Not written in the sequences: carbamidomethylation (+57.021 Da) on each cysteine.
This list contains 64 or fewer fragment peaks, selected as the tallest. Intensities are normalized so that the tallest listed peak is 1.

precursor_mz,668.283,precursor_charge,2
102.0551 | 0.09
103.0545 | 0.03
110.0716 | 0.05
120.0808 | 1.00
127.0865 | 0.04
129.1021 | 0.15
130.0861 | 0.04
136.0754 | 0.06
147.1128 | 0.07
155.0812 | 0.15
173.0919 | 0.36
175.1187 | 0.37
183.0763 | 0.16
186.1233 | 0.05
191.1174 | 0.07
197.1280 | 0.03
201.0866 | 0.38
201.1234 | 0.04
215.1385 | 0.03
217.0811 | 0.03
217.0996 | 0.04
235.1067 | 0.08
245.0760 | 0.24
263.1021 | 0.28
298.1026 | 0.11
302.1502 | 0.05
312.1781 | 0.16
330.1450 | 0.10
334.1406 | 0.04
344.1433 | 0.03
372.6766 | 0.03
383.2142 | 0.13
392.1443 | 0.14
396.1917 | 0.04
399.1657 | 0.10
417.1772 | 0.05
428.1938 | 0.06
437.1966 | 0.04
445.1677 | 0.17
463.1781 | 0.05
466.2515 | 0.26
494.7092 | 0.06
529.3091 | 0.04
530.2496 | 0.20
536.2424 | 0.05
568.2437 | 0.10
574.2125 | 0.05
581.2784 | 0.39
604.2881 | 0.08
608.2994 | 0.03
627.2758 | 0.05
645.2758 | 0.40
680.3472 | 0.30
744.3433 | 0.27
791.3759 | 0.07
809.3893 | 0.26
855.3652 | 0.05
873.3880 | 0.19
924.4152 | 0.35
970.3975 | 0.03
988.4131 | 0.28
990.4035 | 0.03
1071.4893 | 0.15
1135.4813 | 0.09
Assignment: EAFDEVDM[Oxidation]AHR
Assignment confidence: 99%
Modifications: oxidation on M8 | Calculated monoisotopic mass: 1334.5561 Da | Bonds covered: 9 of 10 | Protein match: ADP-ribosylhydrolase ARH3 (ADPRS, Q9NX46) | Species: Homo sapiens | Neutral mass: 1334.551 Da
Peak identities:
102.0551 | 0.09 <a1>
103.0545 | 0.03 <none>
110.0716 | 0.05 <imm. H>
120.0808 | 1.00 <imm. F>
127.0865 | 0.04 <none>
129.1021 | 0.15 <none>
130.0861 | 0.04 <none>
136.0754 | 0.06 <none>
147.1128 | 0.07 <none>
155.0812 | 0.15 <none>
173.0919 | 0.36 <a2>
175.1187 | 0.37 <y1>
183.0763 | 0.16 <b2-H2O>
186.1233 | 0.05 <none>
191.1174 | 0.07 <none>
197.1280 | 0.03 <none>
201.0866 | 0.38 <b2>
201.1234 | 0.04 <none>
215.1385 | 0.03 <none>
217.0811 | 0.03 <internal-DE-CO>
217.0996 | 0.04 <none>
235.1067 | 0.08 <internal-FD-CO>
245.0760 | 0.24 <internal-DE>
263.1021 | 0.28 <internal-FD>
298.1026 | 0.11 <none>
302.1502 | 0.05 <none>
312.1781 | 0.16 <y2>
330.1450 | 0.10 <b3-H2O>
334.1406 | 0.04 <internal-AFD>
344.1433 | 0.03 <internal-DEV>
372.6766 | 0.03 <y6++>
383.2142 | 0.13 <y3>
392.1443 | 0.14 <internal-FDE>
396.1917 | 0.04 <none>
399.1657 | 0.10 <none>
417.1772 | 0.05 <none>
428.1938 | 0.06 <y7-H2O++>
437.1966 | 0.04 <y7++>
445.1677 | 0.17 <b4-H2O>
463.1781 | 0.05 <b4>
466.2515 | 0.26 <y4-CH4SO>
494.7092 | 0.06 <y8++>
529.3091 | 0.04 <none>
530.2496 | 0.20 <y4>
536.2424 | 0.05 <y9-CH4SO++>
568.2437 | 0.10 <y9++>
574.2125 | 0.05 <b5-H2O>
581.2784 | 0.39 <y5-CH4SO>
604.2881 | 0.08 <none>
608.2994 | 0.03 <none>
627.2758 | 0.05 <none>
645.2758 | 0.40 <y5>
680.3472 | 0.30 <y6-CH4SO>
744.3433 | 0.27 <y6>
791.3759 | 0.07 <none>
809.3893 | 0.26 <y7-CH4SO>
855.3652 | 0.05 <none>
873.3880 | 0.19 <y7>
924.4152 | 0.35 <y8-CH4SO>
970.3975 | 0.03 <y8-H2O>
988.4131 | 0.28 <y8>
990.4035 | 0.03 <none>
1071.4893 | 0.15 <y9-CH4SO>
1135.4813 | 0.09 <y9>

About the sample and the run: The biological material was derived from Homo sapiens. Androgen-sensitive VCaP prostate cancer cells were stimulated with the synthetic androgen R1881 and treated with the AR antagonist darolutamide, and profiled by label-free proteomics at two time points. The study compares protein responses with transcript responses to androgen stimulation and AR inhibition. VCaP cells lysed in 5% SDS, trypsin digestion (S-trap), high-pH reverse phase fractionation into 6 fractions, 2 h nanoLC-MS/MS on Q Exactive Plus, label-free quantification with MaxQuant. Recorded for this sample: strain: VCaP; material: prostate cancer cell line. The sample was digested using trypsin. Precursors were fragmented using HCD; instrument: Q Exactive Plus.